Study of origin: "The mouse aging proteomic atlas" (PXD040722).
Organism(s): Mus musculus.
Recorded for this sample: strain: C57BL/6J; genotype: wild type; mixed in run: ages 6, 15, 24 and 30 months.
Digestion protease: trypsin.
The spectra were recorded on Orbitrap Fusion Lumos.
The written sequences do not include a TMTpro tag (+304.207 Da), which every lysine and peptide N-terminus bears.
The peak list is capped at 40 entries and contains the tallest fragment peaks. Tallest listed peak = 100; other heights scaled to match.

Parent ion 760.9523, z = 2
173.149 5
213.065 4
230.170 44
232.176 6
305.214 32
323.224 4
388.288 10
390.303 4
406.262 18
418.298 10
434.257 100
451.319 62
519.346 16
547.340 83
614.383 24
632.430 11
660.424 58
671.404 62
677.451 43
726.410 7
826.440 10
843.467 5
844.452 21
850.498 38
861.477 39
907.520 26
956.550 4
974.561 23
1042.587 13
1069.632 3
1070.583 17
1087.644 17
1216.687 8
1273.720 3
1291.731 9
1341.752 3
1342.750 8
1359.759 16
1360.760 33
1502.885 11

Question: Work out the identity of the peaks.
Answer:
451.319  y1 +K
614.383  y2 +Y
671.404  y3 +G
861.477  y4 +W[Trp->Kynurenin]
974.561  y5 +L
1087.644  y6 +L
434.257  b1 +E
547.340  b2 +L
660.424  b3 +L
850.498  b4 +W[Trp->Kynurenin]
907.520  b5 +G
1070.583  b6 +Y
843.467  y4-H2O
844.452  y4-NH3
406.262  a1
519.346  a2
632.430  a3
1042.587  a6
305.214  intact tag

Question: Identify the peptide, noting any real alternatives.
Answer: ELLW[Trp->Kynurenin]GYK (0.90)

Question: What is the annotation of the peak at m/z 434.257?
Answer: The m/z 434.257 peak is b1, meaning the first residue (E), charge 1+.

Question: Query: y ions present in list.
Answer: y1, y2, y3, y4, y5 and y6.